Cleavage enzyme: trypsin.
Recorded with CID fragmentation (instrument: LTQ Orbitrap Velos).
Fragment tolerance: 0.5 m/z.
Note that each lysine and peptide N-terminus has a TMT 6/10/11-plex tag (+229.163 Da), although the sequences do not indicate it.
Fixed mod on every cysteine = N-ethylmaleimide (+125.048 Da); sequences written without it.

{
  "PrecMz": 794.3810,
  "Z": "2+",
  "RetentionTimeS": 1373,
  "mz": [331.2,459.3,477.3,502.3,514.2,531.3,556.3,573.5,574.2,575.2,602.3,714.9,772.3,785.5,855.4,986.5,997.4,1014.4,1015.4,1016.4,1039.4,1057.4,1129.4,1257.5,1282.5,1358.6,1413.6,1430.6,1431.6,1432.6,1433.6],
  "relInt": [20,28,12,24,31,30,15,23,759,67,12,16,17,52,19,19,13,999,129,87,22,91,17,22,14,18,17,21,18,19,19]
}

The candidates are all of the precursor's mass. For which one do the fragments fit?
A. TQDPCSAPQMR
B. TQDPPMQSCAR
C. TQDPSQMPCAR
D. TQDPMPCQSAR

A, namely TQDPCSAPQMR.

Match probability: 99%
Matched peaks: {"531.3": "y4", "1014.4": "y8", "1257.5": "y10", "331.2": "b1", "459.3": "b2", "574.2": "b3", "986.5": "b6", "1057.4": "b7", "1282.5": "b9", "1413.6": "b10", "514.2": "y4-NH3", "556.3": "b3-H2O", "1039.4": "b7-H2O", "785.5": "precursor-H2O++", "575.2": "b3 M+1", "1015.4": "y8 M+1"}